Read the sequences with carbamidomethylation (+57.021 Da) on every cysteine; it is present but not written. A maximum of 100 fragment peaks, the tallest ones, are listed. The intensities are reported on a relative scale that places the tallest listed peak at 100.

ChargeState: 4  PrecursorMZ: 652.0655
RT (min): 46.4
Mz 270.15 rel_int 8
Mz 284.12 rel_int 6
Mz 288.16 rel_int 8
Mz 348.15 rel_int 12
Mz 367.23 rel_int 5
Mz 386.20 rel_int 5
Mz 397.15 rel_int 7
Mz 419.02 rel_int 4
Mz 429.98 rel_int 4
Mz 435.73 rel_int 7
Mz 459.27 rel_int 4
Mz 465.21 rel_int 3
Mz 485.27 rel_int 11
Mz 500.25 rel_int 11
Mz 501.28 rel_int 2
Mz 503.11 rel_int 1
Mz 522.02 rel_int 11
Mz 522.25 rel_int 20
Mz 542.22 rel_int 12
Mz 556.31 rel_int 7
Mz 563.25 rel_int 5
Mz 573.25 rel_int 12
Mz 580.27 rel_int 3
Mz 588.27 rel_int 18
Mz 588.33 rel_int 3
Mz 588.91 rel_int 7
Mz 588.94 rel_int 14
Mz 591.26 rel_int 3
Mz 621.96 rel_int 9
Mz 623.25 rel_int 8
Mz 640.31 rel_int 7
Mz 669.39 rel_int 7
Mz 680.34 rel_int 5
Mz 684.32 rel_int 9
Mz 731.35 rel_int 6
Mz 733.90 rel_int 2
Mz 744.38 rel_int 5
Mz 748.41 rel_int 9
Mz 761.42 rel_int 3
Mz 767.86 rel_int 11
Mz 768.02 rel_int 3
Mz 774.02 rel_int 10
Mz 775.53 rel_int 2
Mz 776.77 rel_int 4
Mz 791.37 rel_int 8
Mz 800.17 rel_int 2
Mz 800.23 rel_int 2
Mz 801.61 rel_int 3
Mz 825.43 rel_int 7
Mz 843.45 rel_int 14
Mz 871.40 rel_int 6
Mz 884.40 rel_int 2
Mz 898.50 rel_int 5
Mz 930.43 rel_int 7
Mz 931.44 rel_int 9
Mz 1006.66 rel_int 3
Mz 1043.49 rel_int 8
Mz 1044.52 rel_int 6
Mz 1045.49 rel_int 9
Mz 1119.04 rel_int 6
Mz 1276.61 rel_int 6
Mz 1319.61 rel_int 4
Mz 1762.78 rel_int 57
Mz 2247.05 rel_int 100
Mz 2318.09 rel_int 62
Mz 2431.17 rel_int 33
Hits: {"SSIAGAEKVPMSQFEPHEYLNDR": "90%"}
Error: +1.9 ppm | Share of listed intensity explained: 59% | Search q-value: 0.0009 | Protein match: Aconitate hydratase, mitochondrial (CHLRE_01g042750v5, A0A2K3E7I5) | Position in protein: 53-75 | Precursor neutral mass: 2604.233 Da | Residues the ladder does not order: S1-I3, G5-K8, P10-M11, S12-Q13, F14-E15, P16-E18, Y19-D22
Fragment assignments: 680.34 is y5, 1043.49 is y8 +PHE, 522.25 is y8²⁺, 1319.61 is y10 +FE, 767.86 is y12²⁺ +SQ, 1762.78 is y14 +PM, 588.27 is y14³⁺, 931.44 is y15²⁺ +V, 2247.05 is y19, 2318.09 is y20 +A, 744.38 is b8, 843.45 is b9 +V, 2431.17 is b22, 500.25 is y4-NH3, 791.37 is y6-H2O, 465.21 is y7-NH3²⁺, 270.15 is b3-H2O, 825.43 is b9-H2O, 591.26 is int(PMSQF), 640.31 is int(PHEYL)

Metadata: organism=Chlamydomonas reinhardtii. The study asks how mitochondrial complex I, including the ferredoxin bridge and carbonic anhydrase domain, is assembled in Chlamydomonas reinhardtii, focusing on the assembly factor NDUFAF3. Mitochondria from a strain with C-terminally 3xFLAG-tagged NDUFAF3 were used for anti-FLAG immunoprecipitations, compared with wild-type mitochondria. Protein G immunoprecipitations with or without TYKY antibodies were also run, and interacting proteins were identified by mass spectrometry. Recorded for this sample: material: purified mitochondria; extract: immunoprecipitation eluate. Protein digestion was performed with trypsin. The mass spectrometer used for acquisition was Q Exactive.